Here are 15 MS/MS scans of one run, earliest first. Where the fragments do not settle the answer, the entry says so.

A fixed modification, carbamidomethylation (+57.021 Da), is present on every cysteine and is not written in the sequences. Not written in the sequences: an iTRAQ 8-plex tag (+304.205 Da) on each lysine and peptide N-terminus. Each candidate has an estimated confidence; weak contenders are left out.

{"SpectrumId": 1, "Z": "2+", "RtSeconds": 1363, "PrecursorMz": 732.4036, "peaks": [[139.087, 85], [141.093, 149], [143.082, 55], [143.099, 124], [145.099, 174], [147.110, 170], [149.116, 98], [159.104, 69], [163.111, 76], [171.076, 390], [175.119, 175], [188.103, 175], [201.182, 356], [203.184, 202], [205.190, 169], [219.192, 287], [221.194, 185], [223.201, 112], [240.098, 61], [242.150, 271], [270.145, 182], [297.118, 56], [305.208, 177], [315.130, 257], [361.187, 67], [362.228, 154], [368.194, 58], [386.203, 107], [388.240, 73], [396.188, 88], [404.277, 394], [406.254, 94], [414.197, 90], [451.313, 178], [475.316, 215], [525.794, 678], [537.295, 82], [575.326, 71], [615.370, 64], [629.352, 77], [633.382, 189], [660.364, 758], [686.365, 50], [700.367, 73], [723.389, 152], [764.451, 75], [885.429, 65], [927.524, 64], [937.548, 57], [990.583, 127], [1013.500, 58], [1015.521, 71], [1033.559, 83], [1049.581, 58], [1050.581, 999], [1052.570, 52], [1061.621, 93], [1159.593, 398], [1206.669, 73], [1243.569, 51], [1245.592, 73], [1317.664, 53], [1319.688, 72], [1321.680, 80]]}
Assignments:
| m/z | ion |
|---|---|
| 451.31 | y1 |
| 305.21 | tag ion |
| 723.39 | parent-18^2+ |
| 406.25 | b1 |
| 537.30 | b2 |
| 764.45 | y4 |
| 700.37 | b3 |
| 885.43 | b5 |
| 927.52 | y5 |
| 1013.50 | b6 |
Call: TMYGQQK
Probability correct: 0.65
Close rivals: something else 0.35

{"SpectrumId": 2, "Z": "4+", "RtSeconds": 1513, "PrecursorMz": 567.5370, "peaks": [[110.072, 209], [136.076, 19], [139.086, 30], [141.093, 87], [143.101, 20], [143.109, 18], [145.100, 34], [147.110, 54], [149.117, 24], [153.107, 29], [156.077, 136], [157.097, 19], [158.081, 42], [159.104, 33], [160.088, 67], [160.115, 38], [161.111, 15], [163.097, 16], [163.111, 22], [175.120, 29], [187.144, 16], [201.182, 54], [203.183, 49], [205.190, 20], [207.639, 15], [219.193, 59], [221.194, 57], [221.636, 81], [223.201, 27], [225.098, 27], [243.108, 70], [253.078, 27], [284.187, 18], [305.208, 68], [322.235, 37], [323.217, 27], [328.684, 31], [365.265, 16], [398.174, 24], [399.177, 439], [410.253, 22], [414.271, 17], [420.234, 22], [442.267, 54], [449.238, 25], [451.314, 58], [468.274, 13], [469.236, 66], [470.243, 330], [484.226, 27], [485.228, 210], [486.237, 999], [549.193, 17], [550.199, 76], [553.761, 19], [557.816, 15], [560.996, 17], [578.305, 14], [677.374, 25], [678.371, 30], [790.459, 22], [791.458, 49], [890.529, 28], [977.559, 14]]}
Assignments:
| m/z | ion |
|---|---|
| 485.23 | y5^2+ |
| 110.07 | imm(H) |
| 221.64 | b1^2+ |
| 305.21 | tag ion |
| 451.31 | y1 |
| 442.27 | b1 |
| 328.68 | b3^2+ |
| 449.24 | b6-18^2+ |
| 553.76 | y6^2+ |
| 414.27 | a1 |
Call: HVDGTTFVHEDCNK
Probability correct: 0.25
Close rivals: something else 0.75

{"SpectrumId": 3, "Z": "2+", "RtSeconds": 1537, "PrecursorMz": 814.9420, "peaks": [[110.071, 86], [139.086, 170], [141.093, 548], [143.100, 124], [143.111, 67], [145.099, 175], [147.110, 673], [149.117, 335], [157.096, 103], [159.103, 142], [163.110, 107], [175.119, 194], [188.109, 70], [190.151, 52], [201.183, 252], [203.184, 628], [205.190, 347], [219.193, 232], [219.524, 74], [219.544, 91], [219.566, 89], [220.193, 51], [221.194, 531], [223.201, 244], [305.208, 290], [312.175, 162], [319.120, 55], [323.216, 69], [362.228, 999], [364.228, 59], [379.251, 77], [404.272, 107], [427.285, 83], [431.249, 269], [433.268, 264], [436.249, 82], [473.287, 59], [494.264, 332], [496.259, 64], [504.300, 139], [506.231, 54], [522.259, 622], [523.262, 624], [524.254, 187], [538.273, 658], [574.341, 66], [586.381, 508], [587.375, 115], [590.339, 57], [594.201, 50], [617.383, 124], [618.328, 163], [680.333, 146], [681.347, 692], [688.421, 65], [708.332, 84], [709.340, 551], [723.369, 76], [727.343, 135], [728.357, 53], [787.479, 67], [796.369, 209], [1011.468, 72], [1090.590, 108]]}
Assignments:
| m/z | ion |
|---|---|
| 538.27 | y4 |
| 305.21 | tag ion |
| 433.27 | b1 |
| 175.12 | y1 |
| 312.18 | y2 |
| 504.30 | b2 |
| 617.38 | b3 |
| 1090.59 | b8 |
| 110.07 | imm(H) |
| 1011.47 | y9 |
| 787.48 | b5 |
| 688.42 | b4 |
| 506.23 | y9^2+ |
Call: QALAVSTDPEHR selected as M+1
Probability correct: 0.80
Close rivals: something else 0.20

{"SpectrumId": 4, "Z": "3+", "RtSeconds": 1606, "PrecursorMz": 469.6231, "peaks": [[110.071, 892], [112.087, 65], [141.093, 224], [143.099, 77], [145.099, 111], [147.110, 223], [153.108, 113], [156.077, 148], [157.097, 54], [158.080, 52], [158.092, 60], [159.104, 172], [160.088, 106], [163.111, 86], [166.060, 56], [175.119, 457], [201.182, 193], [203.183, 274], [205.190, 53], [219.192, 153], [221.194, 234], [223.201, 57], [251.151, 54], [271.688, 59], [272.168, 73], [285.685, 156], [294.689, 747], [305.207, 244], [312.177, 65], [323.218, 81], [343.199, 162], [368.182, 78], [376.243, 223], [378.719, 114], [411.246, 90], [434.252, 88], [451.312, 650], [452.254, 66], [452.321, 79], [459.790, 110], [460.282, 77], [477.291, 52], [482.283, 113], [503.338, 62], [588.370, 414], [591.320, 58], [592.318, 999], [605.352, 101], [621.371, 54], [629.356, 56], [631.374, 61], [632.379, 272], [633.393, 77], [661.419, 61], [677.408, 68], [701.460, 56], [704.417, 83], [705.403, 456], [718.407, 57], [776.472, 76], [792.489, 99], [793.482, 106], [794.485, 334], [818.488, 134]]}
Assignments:
| m/z | ion |
|---|---|
| 592.32 | b3 |
| 110.07 | imm(H) |
| 294.69 | y2^2+ |
| 451.31 | y1 |
| 705.40 | b4 |
| 588.37 | y2 |
| 305.21 | tag ion |
| 376.24 | b1 |
| 818.49 | b5 |
| 677.41 | a4 |
| 701.46 | y3 |
| 477.29 | b2 |
Call: ATDIIHK selected as M+1
Probability correct: 0.99
Matched intensity: 45%
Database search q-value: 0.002

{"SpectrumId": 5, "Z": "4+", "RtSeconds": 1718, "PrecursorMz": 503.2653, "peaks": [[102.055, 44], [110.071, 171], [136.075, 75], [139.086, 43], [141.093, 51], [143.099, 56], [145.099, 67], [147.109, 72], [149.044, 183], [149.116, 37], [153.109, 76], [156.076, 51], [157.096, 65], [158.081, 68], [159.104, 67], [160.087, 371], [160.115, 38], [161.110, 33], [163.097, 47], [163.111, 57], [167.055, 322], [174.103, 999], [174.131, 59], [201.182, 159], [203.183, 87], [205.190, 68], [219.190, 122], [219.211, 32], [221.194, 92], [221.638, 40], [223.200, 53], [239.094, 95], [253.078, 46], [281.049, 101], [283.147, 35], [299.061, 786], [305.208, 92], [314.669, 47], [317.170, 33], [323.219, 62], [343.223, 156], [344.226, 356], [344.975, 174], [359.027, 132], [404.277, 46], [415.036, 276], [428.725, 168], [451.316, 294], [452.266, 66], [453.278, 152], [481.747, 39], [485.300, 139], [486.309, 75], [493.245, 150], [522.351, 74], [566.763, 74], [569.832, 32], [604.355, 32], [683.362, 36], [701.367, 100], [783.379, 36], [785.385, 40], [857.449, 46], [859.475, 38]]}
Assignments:
| m/z | ion |
|---|---|
| 451.32 | y1 |
| 110.07 | imm(H) |
| 428.73 | b5^2+ |
| 493.25 | b6^2+ |
| 305.21 | tag ion |
| 522.35 | y2 |
| 566.76 | b7^2+ |
| 314.67 | b3^2+ |
| 102.06 | imm(E) |
| 221.64 | b1^2+ |
Call: HADLDEM[+15.9949]LNEAK
Probability correct: 0.80
Close rivals: something else 0.20

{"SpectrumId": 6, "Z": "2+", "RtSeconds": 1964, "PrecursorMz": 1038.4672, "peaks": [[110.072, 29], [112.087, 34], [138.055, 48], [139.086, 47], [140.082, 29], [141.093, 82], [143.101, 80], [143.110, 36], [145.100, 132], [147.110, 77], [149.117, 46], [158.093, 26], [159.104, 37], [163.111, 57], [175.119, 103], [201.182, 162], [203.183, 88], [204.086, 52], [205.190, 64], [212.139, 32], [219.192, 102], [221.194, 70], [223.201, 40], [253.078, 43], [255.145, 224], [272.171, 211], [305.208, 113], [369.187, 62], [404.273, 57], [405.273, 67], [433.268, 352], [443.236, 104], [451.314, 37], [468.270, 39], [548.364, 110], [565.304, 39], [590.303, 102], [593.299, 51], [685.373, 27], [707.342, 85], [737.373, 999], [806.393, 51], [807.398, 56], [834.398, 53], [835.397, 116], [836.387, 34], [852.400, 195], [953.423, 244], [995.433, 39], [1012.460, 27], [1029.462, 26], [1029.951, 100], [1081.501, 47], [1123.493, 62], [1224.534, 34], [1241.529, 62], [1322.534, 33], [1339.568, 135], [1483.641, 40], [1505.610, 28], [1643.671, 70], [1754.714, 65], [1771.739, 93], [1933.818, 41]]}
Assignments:
| m/z | ion |
|---|---|
| 737.37 | y6 |
| 433.27 | b1 |
| 255.15 | y2-17 |
| 272.17 | y2 |
| 852.40 | y7 |
| 1339.57 | b8 |
| 835.40 | b4 |
| 443.24 | y4 |
| 175.12 | y1 |
| 590.30 | y5 |
| 1029.95 | parent-17^2+ |
| 707.34 | b3 |
| 1643.67 | y13 |
| 405.27 | a1 |
| 1123.49 | b6 |
| 369.19 | y3-17 |
| 1241.53 | y10 |
| 593.30 | b2 |
| 1081.50 | y9 |
| 1483.64 | y12 |
| 995.43 | b5 |
| 565.30 | a2 |
| 112.09 | imm(R-17) |
| 1224.53 | b7 |
| 1322.53 | b8-17 |
| 158.09 | y1-17 |
| 1029.46 | parent-18^2+ |
Call: QCNQCQTN[+0.9840]FFGNPR
Probability correct: 0.99
Matched intensity: 58%
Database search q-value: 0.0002

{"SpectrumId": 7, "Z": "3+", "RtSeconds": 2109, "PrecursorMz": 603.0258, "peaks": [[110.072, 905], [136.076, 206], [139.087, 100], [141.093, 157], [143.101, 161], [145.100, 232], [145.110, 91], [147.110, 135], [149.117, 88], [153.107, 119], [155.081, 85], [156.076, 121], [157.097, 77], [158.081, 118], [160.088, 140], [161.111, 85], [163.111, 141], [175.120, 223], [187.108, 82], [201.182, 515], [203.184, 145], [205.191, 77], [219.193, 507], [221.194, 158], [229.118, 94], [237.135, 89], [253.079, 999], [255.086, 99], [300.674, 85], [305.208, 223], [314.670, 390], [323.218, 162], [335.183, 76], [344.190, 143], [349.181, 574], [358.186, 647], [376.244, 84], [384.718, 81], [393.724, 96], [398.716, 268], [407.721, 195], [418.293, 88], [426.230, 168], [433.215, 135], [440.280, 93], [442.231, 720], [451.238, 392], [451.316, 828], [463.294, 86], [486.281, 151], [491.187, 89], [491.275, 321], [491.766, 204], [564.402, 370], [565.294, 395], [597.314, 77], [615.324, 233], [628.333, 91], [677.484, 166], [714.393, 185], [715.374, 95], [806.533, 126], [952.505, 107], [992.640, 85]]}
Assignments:
| m/z | ion |
|---|---|
| 110.07 | imm(H) |
| 451.32 | y1 |
| 442.23 | b6-18^2+ |
| 358.19 | b4^2+ |
| 349.18 | b4-18^2+ |
| 565.29 | b8^2+ |
| 451.24 | b6^2+ |
| 314.67 | b3^2+ |
| 564.40 | y2 |
| 491.28 | b2 |
| 398.72 | b5-18^2+ |
| 491.77 | b7-18^2+ |
| 407.72 | b5^2+ |
| 677.48 | y3 |
| 806.53 | y4 |
| 715.37 | b4 |
| 229.12 | VE internal |
| 628.33 | b3 |
| 376.24 | b1 |
| 187.11 | SV internal |
Call: ADHSVSVELLK selected as M+1
Probability correct: 0.99
Matched intensity: 49%
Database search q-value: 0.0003

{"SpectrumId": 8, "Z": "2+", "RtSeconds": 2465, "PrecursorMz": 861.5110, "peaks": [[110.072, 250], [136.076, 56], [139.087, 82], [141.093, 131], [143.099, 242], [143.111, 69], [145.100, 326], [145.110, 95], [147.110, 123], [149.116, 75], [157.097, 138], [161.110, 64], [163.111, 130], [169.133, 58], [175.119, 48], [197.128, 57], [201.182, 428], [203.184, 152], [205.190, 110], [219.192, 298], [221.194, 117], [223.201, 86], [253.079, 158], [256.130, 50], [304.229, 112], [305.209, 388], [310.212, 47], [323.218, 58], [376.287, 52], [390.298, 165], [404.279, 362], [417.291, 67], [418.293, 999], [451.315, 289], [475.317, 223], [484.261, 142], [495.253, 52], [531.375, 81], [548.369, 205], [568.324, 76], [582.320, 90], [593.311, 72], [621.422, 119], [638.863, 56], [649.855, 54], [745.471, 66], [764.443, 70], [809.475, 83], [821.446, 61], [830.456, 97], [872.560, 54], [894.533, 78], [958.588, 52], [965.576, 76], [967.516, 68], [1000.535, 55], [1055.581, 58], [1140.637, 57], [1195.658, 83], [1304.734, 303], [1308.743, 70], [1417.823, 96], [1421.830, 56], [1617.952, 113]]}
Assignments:
| m/z | ion |
|---|---|
| 418.29 | b1 |
| 305.21 | tag ion |
| 1304.73 | y9 |
| 451.32 | y1 |
| 390.30 | a1 |
| 531.38 | b2 |
| 764.44 | y4 |
| 745.47 | b4 |
| 958.59 | b6 |
Call: ILVDVNPESK
Probability correct: 0.98
Matched intensity: 28%
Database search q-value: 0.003

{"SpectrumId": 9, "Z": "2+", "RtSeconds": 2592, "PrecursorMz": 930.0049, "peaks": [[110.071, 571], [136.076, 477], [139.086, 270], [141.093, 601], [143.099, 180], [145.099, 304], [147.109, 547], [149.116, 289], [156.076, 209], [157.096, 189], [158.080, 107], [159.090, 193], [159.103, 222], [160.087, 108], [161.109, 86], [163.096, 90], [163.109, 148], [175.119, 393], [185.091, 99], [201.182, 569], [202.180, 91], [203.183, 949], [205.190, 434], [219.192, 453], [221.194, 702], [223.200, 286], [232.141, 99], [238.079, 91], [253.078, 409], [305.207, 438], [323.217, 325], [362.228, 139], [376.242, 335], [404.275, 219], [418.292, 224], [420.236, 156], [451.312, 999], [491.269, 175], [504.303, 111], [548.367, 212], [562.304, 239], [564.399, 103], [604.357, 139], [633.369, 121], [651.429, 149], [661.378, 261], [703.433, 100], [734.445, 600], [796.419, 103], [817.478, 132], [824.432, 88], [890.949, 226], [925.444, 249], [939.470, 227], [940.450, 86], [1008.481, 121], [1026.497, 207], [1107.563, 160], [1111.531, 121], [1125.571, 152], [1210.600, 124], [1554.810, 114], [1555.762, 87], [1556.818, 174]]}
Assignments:
| m/z | ion |
|---|---|
| 451.31 | y1 |
| 734.45 | y3 |
| 136.08 | imm(Y) |
| 305.21 | tag ion |
| 661.38 | b4 |
| 562.30 | b3 |
| 939.47 | b6 |
| 1026.50 | b7 |
| 159.09 | imm(W) |
| 491.27 | b2 |
| 1107.56 | b8-18 |
| 1125.57 | b8 |
| 362.23 | b1 |
| 1008.48 | b7-18 |
| 824.43 | b5 |
Call: GEAVYDSVPWK
Probability correct: 0.99
Matched intensity: 27%
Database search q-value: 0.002

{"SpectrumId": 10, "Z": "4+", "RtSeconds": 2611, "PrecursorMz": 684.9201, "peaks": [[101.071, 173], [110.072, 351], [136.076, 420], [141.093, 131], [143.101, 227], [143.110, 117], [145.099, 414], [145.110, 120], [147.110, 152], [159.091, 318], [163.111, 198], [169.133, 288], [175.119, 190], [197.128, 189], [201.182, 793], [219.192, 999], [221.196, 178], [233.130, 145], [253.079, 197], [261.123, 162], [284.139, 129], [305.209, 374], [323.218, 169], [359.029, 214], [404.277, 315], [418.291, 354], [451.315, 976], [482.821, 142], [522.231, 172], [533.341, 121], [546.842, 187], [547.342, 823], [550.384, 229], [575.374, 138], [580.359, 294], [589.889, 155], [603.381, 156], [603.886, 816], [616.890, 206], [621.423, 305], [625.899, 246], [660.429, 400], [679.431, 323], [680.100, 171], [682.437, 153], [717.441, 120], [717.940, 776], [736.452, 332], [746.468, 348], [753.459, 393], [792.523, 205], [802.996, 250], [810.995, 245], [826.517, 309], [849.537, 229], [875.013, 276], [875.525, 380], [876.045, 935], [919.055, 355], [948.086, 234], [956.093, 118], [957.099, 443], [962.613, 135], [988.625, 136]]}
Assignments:
| m/z | ion |
|---|---|
| 451.32 | y1 |
| 746.47 | b8^2+ |
| 679.43 | y3 |
| 580.36 | y2 |
| 875.01 | b10^2+ |
| 625.90 | b6^2+ |
| 811.00 | b9^2+ |
| 616.89 | b6-18^2+ |
| 792.52 | y4 |
| 101.07 | imm(Q) |
| 682.44 | b7^2+ |
| 575.37 | b5^2+ |
| 988.63 | y6 |
| 962.61 | b3-17 |
Call: KLEGLTLQEQPVLVEK
Probability correct: 0.99
Matched intensity: 20%
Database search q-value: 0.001

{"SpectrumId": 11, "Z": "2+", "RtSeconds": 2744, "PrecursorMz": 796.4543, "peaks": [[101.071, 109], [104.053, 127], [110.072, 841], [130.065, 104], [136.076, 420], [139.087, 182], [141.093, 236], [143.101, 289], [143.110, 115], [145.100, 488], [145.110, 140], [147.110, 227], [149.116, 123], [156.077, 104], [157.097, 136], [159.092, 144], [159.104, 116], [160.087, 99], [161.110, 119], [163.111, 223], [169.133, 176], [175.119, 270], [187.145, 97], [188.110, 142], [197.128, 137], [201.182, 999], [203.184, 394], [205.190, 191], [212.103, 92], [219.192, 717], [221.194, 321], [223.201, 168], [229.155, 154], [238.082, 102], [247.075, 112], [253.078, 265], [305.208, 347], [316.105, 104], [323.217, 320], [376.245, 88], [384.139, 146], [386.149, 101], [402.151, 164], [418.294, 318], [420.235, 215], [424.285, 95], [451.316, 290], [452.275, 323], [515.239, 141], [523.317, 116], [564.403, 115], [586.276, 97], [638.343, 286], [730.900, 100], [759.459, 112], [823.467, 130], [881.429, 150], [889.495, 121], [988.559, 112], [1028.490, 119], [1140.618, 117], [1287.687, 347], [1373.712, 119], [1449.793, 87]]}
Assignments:
| m/z | ion |
|---|---|
| 452.28 | b1 |
| 638.34 | b3 |
| 881.43 | b5 |
| 1028.49 | b6 |
| 1140.62 | y7 |
| 523.32 | b2 |
| 564.40 | y2 |
| 730.90 | b7^2+ |
| 424.29 | a1 |
Call: FADENFKL
Probability correct: 0.80
Close rivals: something else 0.20

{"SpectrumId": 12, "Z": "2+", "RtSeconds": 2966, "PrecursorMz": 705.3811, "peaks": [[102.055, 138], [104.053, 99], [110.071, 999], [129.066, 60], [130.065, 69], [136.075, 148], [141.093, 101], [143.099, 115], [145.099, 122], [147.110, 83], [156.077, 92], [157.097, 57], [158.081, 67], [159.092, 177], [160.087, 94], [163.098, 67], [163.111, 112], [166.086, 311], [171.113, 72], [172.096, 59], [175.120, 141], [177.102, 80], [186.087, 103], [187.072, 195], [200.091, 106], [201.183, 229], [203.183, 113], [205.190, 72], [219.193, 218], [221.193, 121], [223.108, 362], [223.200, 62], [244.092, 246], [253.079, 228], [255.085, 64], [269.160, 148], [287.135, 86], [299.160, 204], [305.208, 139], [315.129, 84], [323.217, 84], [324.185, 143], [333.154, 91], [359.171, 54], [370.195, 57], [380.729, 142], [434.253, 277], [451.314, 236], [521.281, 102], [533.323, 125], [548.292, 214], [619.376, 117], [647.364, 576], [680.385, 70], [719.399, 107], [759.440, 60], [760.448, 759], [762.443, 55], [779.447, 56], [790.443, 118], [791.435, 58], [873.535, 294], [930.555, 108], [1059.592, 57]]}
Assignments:
| m/z | ion |
|---|---|
| 760.45 | b4 |
| 647.36 | b3 |
| 223.11 | y2 |
| 166.09 | y1 |
| 873.54 | b5 |
| 434.25 | b1 |
| 244.09 | GEG internal |
| 548.29 | b2 |
| 102.06 | imm(E) |
| 619.38 | a3 |
| 930.56 | b6 |
| 186.09 | GAG internal |
| 333.15 | y4-18 |
| 315.13 | GEGA internal |
| 1059.59 | b7 |
Call: ENVLIGEGAGF
Probability correct: 0.99
Matched intensity: 37%
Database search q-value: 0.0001

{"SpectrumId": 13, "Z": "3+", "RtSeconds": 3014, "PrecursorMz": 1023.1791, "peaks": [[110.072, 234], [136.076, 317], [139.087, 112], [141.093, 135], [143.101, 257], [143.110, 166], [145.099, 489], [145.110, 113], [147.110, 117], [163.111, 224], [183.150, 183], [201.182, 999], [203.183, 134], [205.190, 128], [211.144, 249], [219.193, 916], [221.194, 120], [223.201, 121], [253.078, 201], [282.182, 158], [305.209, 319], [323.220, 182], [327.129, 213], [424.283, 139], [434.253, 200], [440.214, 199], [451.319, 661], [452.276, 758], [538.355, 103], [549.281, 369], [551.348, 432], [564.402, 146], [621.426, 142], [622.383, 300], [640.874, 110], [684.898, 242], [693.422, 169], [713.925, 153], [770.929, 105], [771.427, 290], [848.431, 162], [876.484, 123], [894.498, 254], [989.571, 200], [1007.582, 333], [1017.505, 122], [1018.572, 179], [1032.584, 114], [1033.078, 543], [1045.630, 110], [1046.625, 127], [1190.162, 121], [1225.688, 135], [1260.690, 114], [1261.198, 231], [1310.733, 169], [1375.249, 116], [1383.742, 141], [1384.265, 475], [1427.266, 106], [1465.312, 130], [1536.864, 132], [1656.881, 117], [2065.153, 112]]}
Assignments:
| m/z | ion |
|---|---|
| 451.32 | y1 |
| 549.28 | b2 |
| 136.08 | imm(Y) |
| 684.90 | y9^2+ |
| 110.07 | imm(H) |
| 434.25 | b1 |
| 848.43 | b5 |
| 621.43 | y3 |
| 1017.51 | parent-17^3+ |
Call: EDIADCVENAYDHIRPEDIGK
Probability correct: 0.80
Close rivals: something else 0.20

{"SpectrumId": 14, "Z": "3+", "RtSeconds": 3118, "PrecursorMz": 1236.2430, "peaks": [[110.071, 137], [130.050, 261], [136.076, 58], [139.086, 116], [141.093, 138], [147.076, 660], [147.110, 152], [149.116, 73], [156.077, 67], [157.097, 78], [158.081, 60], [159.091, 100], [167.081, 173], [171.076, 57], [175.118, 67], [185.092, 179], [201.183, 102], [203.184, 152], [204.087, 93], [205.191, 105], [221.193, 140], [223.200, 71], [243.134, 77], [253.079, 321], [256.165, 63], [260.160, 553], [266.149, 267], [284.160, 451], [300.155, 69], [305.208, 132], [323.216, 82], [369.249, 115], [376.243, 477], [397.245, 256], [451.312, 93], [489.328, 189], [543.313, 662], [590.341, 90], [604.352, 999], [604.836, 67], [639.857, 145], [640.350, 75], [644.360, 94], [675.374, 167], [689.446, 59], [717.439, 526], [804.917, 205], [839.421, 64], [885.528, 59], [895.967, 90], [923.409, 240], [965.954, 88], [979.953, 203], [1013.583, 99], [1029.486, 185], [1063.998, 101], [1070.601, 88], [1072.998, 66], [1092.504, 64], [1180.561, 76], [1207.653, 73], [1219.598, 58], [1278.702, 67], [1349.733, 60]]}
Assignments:
| m/z | ion |
|---|---|
| 604.35 | b3 |
| 717.44 | b4 |
| 376.24 | b1 |
| 284.16 | PVS internal |
| 266.15 | PVS-18 internal |
| 804.92 | b14^2+ |
| 489.33 | b2 |
| 675.37 | b11^2+ |
| 639.86 | b10^2+ |
| 110.07 | imm(H) |
| 305.21 | tag ion |
| 159.09 | imm(W) |
| 1013.58 | b7 |
| 1070.60 | b8 |
| 1207.65 | b9 |
| 1278.70 | b10 |
| 175.12 | y1 |
| 1349.73 | b11 |
| 885.53 | b6 |
| 689.45 | a4 |
Call: AIDIPAQGHAASGDCIVSGWGTTSEGGSTPVSCR selected as M+1
Probability correct: 0.90
Matched intensity: 40%
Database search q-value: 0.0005

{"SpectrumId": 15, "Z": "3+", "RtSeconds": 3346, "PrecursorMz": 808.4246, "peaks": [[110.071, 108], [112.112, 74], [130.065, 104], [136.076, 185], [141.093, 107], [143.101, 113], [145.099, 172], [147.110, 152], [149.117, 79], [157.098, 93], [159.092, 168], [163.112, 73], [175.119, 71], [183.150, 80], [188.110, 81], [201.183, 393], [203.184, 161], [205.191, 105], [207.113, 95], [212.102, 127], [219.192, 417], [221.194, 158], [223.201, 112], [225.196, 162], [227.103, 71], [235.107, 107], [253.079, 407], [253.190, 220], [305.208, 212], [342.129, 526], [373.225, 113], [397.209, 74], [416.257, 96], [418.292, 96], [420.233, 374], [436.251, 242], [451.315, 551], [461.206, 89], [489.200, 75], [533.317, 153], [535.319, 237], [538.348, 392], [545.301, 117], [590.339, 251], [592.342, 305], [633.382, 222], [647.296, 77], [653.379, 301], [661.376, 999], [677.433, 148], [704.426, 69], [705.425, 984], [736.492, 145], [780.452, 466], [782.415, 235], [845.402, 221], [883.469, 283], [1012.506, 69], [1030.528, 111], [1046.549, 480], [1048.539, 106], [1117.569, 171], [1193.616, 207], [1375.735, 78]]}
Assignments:
| m/z | ion |
|---|---|
| 705.43 | b4 |
| 451.32 | y1 |
| 342.13 | PED internal |
| 1046.55 | b7 |
| 538.35 | y2 |
| 592.34 | b3 |
| 653.38 | y3 |
| 883.47 | y5 |
| 436.25 | b1 |
| 535.32 | b2 |
| 782.42 | y4 |
| 1193.62 | b8 |
| 1117.57 | y7 |
| 677.43 | a4 |
| 1030.53 | y6 |
| 1375.74 | b10-18 |
| 489.20 | PEDF internal |
| 397.21 | GLPE internal |
Call: MVGLPEDFLSFTEN[+0.9840]SK
Probability correct: 0.99
Matched intensity: 40%
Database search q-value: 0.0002

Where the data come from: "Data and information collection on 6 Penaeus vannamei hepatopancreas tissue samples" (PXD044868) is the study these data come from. Source organism: Penaeus vannamei. Sample details: material: hepatopancreas; treatment: white spot syndrome virus infection; time: 12 h post infection. Cleaved with trypsin. Instrument of acquisition: Q Exactive HF.